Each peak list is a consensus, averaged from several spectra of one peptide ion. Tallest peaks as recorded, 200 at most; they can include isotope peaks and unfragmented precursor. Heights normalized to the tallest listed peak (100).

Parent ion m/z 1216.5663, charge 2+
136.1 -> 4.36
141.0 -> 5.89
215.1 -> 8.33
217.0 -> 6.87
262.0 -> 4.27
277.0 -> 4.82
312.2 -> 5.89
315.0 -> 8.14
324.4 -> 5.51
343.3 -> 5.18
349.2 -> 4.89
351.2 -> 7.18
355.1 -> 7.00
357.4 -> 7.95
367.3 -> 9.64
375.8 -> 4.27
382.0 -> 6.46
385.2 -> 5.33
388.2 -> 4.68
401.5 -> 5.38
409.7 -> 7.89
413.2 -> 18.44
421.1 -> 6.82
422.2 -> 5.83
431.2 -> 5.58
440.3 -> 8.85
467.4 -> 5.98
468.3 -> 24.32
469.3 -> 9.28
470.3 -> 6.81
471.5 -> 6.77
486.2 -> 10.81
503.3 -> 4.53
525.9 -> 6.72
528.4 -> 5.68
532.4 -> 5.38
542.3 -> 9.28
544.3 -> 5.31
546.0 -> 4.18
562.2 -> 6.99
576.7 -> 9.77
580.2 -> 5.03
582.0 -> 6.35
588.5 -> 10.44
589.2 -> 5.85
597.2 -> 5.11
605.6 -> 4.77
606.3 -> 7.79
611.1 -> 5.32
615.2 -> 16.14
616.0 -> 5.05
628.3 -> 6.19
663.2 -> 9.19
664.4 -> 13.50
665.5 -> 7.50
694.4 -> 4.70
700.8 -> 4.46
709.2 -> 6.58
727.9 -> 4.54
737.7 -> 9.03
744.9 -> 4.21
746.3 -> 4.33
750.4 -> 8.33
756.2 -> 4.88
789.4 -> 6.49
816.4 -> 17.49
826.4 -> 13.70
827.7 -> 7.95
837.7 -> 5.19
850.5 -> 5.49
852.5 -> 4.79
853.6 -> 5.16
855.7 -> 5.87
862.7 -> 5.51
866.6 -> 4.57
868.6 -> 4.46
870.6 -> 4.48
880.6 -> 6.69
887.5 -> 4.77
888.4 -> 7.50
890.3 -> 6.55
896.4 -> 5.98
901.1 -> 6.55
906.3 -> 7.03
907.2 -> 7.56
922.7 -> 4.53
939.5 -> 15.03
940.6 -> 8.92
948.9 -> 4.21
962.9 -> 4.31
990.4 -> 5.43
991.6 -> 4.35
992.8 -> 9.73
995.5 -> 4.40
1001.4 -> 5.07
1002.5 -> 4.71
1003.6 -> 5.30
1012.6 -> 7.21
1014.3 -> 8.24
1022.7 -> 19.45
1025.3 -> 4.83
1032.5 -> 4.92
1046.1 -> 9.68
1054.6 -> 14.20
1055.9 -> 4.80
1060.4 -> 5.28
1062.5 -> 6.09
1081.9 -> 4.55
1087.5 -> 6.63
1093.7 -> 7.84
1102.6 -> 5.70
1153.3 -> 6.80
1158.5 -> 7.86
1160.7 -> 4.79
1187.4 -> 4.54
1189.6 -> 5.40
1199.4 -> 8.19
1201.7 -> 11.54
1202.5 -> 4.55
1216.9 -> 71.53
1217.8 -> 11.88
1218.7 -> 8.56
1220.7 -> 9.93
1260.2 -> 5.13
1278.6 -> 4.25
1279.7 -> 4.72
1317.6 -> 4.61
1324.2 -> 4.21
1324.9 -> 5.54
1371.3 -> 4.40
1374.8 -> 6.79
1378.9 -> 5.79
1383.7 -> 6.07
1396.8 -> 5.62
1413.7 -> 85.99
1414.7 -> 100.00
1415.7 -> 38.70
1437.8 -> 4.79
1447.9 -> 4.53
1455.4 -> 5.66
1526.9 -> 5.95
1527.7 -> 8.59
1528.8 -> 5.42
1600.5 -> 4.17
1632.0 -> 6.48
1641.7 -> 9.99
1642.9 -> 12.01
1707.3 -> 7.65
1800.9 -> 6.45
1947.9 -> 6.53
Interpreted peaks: 136.1 imm(Y) | 215.1 a2 | 468.3 b5-18 | 486.2 b5 | 615.2 b6-18 | 616.0 b6-18 iso1 | 663.2 y6 | 826.4 y7 | 888.4 b9-18 | 906.3 b9 | 939.5 y8 | 940.6 y8 iso1 | 1001.4 b10-18 | 1054.6 y9 | 1201.7 y10 | 1413.7 y12 | 1526.9 y13 | 1641.7 y14 | 1642.9 y14 iso1
Leading candidate: ELGN(deam)AFSADIPDFDLYSSNTVR
Est. probability: 0.90
Calculated mass: 2431.1179 Da; Bond coverage: 9 of 21; Taxon: Escherichia coli

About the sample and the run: The sample derives from Escherichia coli. Fragmentation method: HCD. Fragment masses are of low resolution, good to about 0.5 m/z.